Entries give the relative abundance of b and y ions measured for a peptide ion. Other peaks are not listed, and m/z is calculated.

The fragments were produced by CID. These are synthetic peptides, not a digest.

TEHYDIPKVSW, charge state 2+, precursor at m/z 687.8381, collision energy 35
(205.097,3) <y1> | (231.098,1) <b2> | (292.129,10) <y2>
(365.218,1) <y6^2+> | (368.156,13) <b3> | (391.198,1) <y3>
(428.695,1) <b7^2+> | (492.743,1) <b8^2+> | (504.263,1) <y8^2+>
(519.293,3) <y4> | (531.220,9) <b4> | (542.277,10) <b9^2+>
(572.793,100) <y9^2+> | (585.793,17) <b10^2+> | (616.345,42) <y5>
(637.314,3) <y10^2+> | (646.247,16) <b5> | (729.429,12) <y6>
(759.331,41) <b6> | (844.456,14) <y7> | (856.384,2) <b7>
(984.479,4) <b8> | (1007.520,21) <y8> | (1083.547,8) <b9>
(1144.579,2) <y9> | (1170.579,4) <b10>

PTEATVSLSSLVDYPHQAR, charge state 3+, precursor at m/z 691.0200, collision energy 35
(199.108,2) <b2> | (246.156,4) <y2> | (256.140,9) <y4^2+>
(304.667,9) <y5^2+> | (328.150,6) <b3> | (374.215,6) <y3>
(386.198,16) <y6^2+> | (399.187,10) <b4> | (443.712,7) <y7^2+>
(493.246,11) <y8^2+> | (500.235,7) <b5> | (511.274,8) <y4>
(549.788,5) <y9^2+> | (593.304,16) <y10^2+> | (599.304,14) <b6>
(608.326,61) <y5> | (636.820,30) <y11^2+> | (686.336,1) <b7>
(736.878,63) <y13^2+> | (771.390,33) <y6> | (786.412,42) <y14^2+>
(799.420,4) <b8> | (836.936,48) <y15^2+> | (849.423,3) <b16^2+>
(872.455,44) <y16^2+> | (886.417,53) <y7> | (886.452,53) <b9>
(936.976,100) <y17^2+> | (948.971,1) <b18^2+> | (973.484,5) <b10>
(985.485,30) <y8> | (987.500,39) <y18^2+> | (1086.568,3) <b11>
(1098.569,5) <y9> | (1185.601,5) <y10> | (1185.636,5) <b12>
(1272.633,5) <y11> | (1300.663,10) <b13> | (1385.717,1) <y12>
(1463.726,1) <b14> | (1472.749,1) <y13> | (1571.818,1) <y14>

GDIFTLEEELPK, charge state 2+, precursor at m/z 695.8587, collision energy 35
(244.166,36) <y2> | (286.140,9) <b3> | (357.250,26) <y3>
(429.234,1) <y7^2+> | (433.208,11) <b4> | (479.758,1) <y8^2+>
(486.292,15) <y4> | (534.256,18) <b5> | (553.292,9) <y9^2+>
(609.834,16) <y10^2+> | (615.335,31) <y5> | (647.340,34) <b6>
(667.348,5) <y11^2+> | (744.377,71) <y6> | (776.383,17) <b7>
(857.461,46) <y7> | (905.425,12) <b8> | (958.509,59) <y8>
(1034.468,41) <b9> | (1105.578,34) <y9> | (1147.552,100) <b10>
(1218.662,1) <y10> | (1244.604,5) <b11> | (1333.689,1) <y11>

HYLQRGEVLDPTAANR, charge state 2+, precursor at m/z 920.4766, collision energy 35
(289.162,1) <y2> | (301.130,1) <b2> | (360.199,1) <y3>
(414.214,1) <b3> | (431.236,1) <y4> | (478.762,1) <y9^2+>
(532.284,1) <y5> | (542.272,1) <b4> | (543.283,1) <y10^2+>
(548.799,1) <b9^2+> | (606.312,1) <b10^2+> | (629.337,77) <y6>
(649.844,1) <y12^2+> | (698.373,2) <b5> | (705.362,1) <b12^2+>
(713.873,1) <y13^2+> | (740.881,1) <b13^2+> | (744.363,1) <y7>
(755.395,1) <b6> | (770.416,1) <y14^2+> | (776.399,1) <b14^2+>
(833.421,2) <b15^2+> | (851.947,1) <y15^2+> | (857.448,2) <y8>
(884.437,5) <b7> | (956.516,2) <y9> | (983.506,1) <b8>
(1085.559,1) <y10> | (1096.590,1) <b9> | (1142.580,2) <y11>
(1211.617,100) <b10> | (1298.681,1) <y12> | (1308.670,1) <b11>
(1409.717,1) <b12> | (1480.754,1) <b13> | (1551.791,1) <b14>
(1665.834,1) <b15>

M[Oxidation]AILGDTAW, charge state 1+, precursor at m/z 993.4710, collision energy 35
(332.164,8) <b3> | (377.182,1) <y3> | (445.248,7) <b4>
(492.209,1) <y4> | (502.269,3) <b5> | (549.230,4) <y5>
(617.296,29) <b6> | (662.314,37) <y6> | (718.344,25) <b7>
(775.398,13) <y7> | (789.381,100) <b8> | (846.436,1) <y8>

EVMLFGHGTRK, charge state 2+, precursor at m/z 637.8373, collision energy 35
(229.118,13) <b2> | (299.675,1) <y5^2+> | (303.214,2) <y2>
(328.185,3) <y6^2+> | (360.159,17) <b3> | (401.720,8) <y7^2+>
(404.262,5) <y3> | (436.210,1) <b8^2+> | (458.262,23) <y8^2+>
(461.283,30) <y4> | (473.243,9) <b4> | (486.734,2) <b9^2+>
(523.782,46) <y9^2+> | (564.785,49) <b10^2+> | (573.316,93) <y10^2+>
(598.342,24) <y5> | (620.311,100) <b5> | (655.363,68) <y6>
(677.333,2) <b6> | (802.432,75) <y7> | (814.392,16) <b7>
(871.413,4) <b8> | (915.516,22) <y8> | (972.461,3) <b9>
(1046.556,15) <y9> | (1128.562,7) <b10> | (1145.625,2) <y10>

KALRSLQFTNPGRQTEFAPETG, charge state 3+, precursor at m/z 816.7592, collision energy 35
(235.166,1) <b4^2+> | (278.682,1) <b5^2+> | (306.130,1) <y3>
(313.223,1) <b3> | (335.224,1) <b6^2+> | (399.253,1) <b7^2+>
(403.182,10) <y4> | (469.325,1) <b4> | (472.787,1) <b8^2+>
(474.219,2) <y5> | (523.311,1) <b9^2+> | (556.357,1) <b5>
(568.273,1) <y10^2+> | (580.333,2) <b10^2+> | (596.783,1) <y11^2+>
(621.288,1) <y6> | (645.310,2) <y12^2+> | (657.370,1) <b12^2+>
(669.441,1) <b6> | (702.331,1) <y13^2+> | (735.420,1) <b13^2+>
(750.330,1) <y7> | (752.855,2) <y14^2+> | (797.499,1) <b7>
(799.450,3) <b14^2+> | (826.389,1) <y15^2+> | (849.974,1) <b15^2+>
(851.378,1) <y8> | (890.418,1) <y16^2+> | (914.495,8) <b16^2+>
(944.568,1) <b8> | (979.437,1) <y9> | (988.029,16) <b17^2+>
(990.477,1) <y18^2+> | (1023.548,100) <b18^2+> | (1045.615,1) <b9>
(1068.527,1) <y19^2+> | (1072.074,1) <b19^2+> | (1125.069,1) <y20^2+>
(1135.538,1) <y10> | (1136.595,10) <b20^2+> | (1159.658,1) <b10>
(1160.588,2) <y21^2+> | (1192.559,1) <y11> | (1256.711,1) <b11>
(1289.612,1) <y12> | (1313.732,1) <b12> | (1403.655,1) <y13>
(1504.703,1) <y14> | (1651.771,1) <y15>